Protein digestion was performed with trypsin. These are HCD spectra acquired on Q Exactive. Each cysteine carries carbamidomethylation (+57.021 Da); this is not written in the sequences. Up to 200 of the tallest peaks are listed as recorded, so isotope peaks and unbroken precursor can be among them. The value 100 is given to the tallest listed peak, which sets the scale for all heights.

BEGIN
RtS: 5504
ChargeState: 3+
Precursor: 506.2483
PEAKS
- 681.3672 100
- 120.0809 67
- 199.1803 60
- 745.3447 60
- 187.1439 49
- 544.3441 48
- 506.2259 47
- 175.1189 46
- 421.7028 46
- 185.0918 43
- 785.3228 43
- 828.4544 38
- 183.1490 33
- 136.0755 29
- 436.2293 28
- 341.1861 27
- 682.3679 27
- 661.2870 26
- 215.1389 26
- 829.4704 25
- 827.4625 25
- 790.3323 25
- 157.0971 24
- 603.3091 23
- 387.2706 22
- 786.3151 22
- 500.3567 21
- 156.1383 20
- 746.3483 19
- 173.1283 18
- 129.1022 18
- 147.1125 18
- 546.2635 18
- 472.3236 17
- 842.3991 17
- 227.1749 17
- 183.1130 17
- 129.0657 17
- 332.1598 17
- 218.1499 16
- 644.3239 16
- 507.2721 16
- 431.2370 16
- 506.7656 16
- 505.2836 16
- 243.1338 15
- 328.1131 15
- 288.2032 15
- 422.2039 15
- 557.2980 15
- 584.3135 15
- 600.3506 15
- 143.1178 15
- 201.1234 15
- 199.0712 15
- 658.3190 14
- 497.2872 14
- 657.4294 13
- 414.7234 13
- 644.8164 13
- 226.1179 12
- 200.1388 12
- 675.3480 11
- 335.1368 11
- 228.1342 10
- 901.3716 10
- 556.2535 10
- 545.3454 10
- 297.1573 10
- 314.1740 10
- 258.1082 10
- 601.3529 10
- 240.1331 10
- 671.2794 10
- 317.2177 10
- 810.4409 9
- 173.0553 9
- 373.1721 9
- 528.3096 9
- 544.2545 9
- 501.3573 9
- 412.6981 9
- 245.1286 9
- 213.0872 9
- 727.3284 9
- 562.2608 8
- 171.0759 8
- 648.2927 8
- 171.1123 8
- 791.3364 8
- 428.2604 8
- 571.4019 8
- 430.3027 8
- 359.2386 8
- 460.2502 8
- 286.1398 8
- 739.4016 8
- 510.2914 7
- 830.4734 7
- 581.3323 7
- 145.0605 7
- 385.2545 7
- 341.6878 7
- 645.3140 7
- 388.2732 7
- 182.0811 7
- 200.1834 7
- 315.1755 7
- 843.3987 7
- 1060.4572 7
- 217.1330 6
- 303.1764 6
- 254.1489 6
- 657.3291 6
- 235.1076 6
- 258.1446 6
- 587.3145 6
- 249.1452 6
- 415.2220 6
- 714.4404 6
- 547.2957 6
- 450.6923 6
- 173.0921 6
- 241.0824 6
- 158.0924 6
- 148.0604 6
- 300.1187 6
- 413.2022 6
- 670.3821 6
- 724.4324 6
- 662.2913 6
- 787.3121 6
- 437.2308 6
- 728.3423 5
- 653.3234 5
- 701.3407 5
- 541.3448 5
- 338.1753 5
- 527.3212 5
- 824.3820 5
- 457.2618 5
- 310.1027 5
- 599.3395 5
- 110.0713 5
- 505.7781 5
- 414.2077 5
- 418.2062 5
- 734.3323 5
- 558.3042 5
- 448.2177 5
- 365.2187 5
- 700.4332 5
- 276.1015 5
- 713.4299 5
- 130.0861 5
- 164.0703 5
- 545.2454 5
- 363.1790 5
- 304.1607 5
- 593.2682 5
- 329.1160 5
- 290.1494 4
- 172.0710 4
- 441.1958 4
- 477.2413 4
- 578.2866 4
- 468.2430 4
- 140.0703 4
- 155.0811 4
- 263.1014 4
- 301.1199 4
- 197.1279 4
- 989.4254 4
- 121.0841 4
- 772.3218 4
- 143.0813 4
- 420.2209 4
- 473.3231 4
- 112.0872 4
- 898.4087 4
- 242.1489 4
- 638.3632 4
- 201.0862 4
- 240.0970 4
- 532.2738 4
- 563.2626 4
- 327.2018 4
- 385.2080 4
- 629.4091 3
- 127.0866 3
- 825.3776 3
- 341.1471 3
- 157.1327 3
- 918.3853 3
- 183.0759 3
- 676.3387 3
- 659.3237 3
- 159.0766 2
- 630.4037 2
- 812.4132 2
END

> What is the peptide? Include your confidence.
QVYGNLPPTENER
Certainty: good

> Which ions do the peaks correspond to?
175.1189 = y1 | 304.1607 = y2 | 418.2062 = y3 | 648.2927 = y5 | 745.3447 = y6 | 373.1721 = y6^2 | 842.3991 = y7 | 421.7028 = y7^2 | 228.1342 = b2 | 448.2177 = b4 | 562.2608 = b5 | 675.3480 = b6 | 158.0924 = y1-17 | 727.3284 = y6-18 | 824.3820 = y7-18 | 412.6981 = y7-18^2 | 544.2545 = b5-18 | 657.3291 = b6-18 | 658.3190 = b6-17 | 200.1388 = a2 | 420.2209 = a4 | 112.0872 = R-17 immonium | 136.0755 = Y immonium | 413.2022 = y7-18^2 isotope | 422.2039 = y7^2 isotope | 563.2626 = b5 isotope | 659.3237 = b6-17 isotope | 746.3483 = y6 isotope | 843.3987 = y7 isotope

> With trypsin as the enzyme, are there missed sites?
No missed cleavages.